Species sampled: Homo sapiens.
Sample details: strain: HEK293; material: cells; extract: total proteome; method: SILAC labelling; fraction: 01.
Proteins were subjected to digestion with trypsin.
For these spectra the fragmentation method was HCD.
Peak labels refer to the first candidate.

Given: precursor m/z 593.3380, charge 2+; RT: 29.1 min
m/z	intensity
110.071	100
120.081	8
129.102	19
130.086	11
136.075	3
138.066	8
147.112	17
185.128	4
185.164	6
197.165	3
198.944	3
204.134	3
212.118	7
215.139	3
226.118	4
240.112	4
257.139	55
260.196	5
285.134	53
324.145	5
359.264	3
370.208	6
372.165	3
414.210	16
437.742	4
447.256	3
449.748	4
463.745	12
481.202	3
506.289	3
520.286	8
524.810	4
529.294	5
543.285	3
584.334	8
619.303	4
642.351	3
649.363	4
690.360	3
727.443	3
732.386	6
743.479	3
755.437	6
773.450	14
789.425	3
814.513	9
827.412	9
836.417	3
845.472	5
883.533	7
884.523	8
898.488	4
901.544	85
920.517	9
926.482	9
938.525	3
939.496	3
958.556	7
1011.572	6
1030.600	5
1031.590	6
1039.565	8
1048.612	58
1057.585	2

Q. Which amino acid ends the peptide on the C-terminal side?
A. The residue is lysine (K).

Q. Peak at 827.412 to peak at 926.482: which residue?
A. Subtraction gives 99.070, which matches the residue mass of valine (V) (99.068).

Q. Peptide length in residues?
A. The peptide has 10 residues.

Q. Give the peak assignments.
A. y1 at 147.112, y2 at 260.196, y3 at 359.264, y6 at 743.479, y7 at 814.513, y8 at 901.544, y9 at 1048.612, y9++ at 524.810, b2 at 285.134, b3 at 372.165, b7 at 827.412, b7++ at 414.210, b8 at 926.482, b8++ at 463.745, b9 at 1039.565, b9++ at 520.286, y1-H2O at 129.102, y1-NH3 at 130.086, y8-H2O at 883.533, y8-NH3 at 884.523, y9-H2O at 1030.600, y9-NH3 at 1031.590, a2 at 257.139, a8 at 898.488, a9 at 1011.572, prec-H2O++ at 584.334, int(AL) at 185.128, imm H at 110.071, imm F at 120.081

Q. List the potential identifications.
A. HFSALRDVIK - 0.99